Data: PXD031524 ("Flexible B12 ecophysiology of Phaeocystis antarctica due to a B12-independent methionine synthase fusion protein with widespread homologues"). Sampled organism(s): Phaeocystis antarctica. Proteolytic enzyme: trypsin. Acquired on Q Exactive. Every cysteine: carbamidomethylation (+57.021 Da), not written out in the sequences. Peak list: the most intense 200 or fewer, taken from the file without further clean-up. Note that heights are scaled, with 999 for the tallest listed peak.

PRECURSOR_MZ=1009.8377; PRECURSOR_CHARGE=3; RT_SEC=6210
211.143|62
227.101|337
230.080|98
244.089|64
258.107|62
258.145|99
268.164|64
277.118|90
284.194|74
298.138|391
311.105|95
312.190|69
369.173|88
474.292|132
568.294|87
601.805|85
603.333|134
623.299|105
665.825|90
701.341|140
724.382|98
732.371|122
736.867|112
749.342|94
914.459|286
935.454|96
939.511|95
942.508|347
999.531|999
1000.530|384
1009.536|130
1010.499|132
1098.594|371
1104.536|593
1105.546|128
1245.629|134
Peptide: GLLEGKYDDLPEAAFYM(+15.99)VGPIEEVVEK
How sure: probable
Other possibilities: none
Calculated mass: 3026.4835 Da | Precursor mass error: +2.6 ppm | Explained intensity: 77% | Cleavages seen: 12 of 26 | Source protein: ATP synthase subunit beta (PANT1444_LOCUS20575, A0A7S0I4T9) | Location: 460-486 | Observed mass: 3026.491 Da
Peak annotations:
- y9, 999.531
- b10, 1104.536
- int PEA, 298.138
- y9 iso1, 1000.530
- y10, 1098.594
- y8, 942.508
- int PE, 227.101
- b13 2+, 701.341
- y11, 1245.629
- y5, 603.333
- y4, 474.292
- b10 iso1, 1105.546
- y6, 732.371
- b14 2+, 736.867
- y2-H2O, 258.145
- int YM(+15.99), 311.105
- b12 2+, 665.825
- int PEAA, 369.173
- int PIEEV, 568.294
- b3, 284.194
- int GPI, 268.164
- int LP, 211.143